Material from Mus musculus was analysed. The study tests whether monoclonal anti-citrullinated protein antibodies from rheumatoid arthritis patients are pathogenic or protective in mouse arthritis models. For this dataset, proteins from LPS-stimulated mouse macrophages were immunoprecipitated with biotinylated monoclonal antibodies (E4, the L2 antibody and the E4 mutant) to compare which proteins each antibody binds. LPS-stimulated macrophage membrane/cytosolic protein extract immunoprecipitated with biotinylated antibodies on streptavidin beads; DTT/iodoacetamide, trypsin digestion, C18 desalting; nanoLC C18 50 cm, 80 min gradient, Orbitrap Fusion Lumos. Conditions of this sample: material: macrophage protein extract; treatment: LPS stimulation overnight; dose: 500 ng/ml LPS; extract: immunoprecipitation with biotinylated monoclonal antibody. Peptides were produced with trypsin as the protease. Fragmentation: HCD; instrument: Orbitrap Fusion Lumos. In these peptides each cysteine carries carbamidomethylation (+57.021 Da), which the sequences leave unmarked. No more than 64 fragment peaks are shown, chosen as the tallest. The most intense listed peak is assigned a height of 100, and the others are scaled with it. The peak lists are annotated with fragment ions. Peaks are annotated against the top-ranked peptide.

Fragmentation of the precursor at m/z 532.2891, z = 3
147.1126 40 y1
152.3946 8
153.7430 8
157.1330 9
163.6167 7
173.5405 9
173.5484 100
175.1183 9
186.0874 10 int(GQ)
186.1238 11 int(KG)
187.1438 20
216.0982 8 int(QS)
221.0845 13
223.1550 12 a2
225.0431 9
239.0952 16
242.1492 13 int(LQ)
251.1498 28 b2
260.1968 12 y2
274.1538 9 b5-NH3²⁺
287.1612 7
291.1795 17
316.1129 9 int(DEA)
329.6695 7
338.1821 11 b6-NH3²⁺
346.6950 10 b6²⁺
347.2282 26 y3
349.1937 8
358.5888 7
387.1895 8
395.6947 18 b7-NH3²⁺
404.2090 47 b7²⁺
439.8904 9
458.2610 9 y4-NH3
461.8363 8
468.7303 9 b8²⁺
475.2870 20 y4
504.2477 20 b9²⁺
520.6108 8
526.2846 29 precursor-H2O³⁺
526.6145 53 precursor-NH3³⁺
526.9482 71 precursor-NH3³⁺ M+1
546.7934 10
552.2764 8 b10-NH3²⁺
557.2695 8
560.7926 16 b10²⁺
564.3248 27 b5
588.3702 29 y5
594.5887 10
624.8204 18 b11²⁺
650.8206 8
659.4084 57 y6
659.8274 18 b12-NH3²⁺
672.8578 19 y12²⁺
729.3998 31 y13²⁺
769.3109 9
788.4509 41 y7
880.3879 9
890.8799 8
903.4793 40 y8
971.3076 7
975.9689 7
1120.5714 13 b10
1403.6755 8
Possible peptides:
- HLKGQQDEALQSLK (almost certain, 99%)
PTMs: none | Chemical formula: C68H115N21O23 | Share of listed intensity explained: 68%